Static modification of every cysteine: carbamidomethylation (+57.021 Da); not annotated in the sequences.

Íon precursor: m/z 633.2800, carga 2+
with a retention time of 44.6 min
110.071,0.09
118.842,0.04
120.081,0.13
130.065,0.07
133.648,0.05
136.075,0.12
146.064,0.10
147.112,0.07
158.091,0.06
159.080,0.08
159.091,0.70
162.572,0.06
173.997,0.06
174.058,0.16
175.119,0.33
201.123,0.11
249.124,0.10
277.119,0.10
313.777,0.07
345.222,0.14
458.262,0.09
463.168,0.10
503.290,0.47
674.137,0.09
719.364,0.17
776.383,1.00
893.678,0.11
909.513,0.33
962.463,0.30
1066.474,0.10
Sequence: [+43.0058]-MEWGSESAAVR - almost certain, 99%
Modified residues: carbamylation on the N-terminus; Theoretical neutral mass: 1264.5506 Da; Precursor error: -4.1 ppm; Matched intensity: 59%; Organism: Homo sapiens; Observed mass: 1264.545 Da; Order taken from the database: M1-E2, S5-E6, S7-A8, A9-V10
Ion assignments:
158.091: y1-17
159.091: immonium W
175.119: y1
345.222: y3
503.290: y5
719.364: y7
776.383: y8
962.463: y9

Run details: This sample is of Homo sapiens origin. The protease used was trypsin. How were the ions fragmented? By HCD.